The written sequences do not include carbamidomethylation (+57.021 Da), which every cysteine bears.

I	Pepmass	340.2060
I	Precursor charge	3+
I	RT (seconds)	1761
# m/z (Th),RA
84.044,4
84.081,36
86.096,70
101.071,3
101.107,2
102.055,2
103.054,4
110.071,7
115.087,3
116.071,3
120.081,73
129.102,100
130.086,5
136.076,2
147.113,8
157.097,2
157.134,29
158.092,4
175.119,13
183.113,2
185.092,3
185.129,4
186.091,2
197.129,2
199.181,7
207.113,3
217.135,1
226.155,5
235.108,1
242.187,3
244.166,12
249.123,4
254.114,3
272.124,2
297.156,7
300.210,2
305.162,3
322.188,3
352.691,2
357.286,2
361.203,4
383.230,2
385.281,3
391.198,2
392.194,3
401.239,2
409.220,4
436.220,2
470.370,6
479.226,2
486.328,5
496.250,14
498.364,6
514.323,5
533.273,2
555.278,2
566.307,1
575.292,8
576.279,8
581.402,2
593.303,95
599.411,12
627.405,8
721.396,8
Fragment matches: 175.119 is y1, 322.188 is y2, 409.220 is y3, 496.250 is y4, 593.303 is y5, 297.156 is y5^2, 721.396 is y6, 361.203 is y6^2, 185.129 is b2, 158.092 is y1-17, 305.162 is y2-17, 392.194 is y3-17, 479.226 is y4-17, 575.292 is y5-18, 576.279 is y5-17, 352.691 is y6-17^2, 157.134 is a2, 157.097 is internal-PS-28, 185.092 is internal-PS, 207.113 is internal-SF-28, 226.155 is internal-KP, 235.108 is internal-SF, 242.187 is internal-IK, 254.114 is internal-PSS-18, 272.124 is internal-PSS, 84.081 is K-17 immonium, 86.096 is L/I immonium, 101.107 is K immonium, 120.081 is F immonium
Sequence: ALIKPSSFR
Match probability: 99%
Next best: nothing close
Monoisotopic mass: 1017.5971 Da; Mass error: -0.9 ppm; Intensity explained: 64%; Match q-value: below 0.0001; Taxon: Toxoplasma gondii; Precursor neutral mass: 1017.596 Da

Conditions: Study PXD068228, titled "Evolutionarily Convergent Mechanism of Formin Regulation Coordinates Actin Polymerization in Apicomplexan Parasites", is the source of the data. This one is from Toxoplasma gondii ME49. Experimental condition: strain: ME49; extract: in-gel tryptic digest. Protease for the digest: trypsin. Instrument | Orbitrap Eclipse.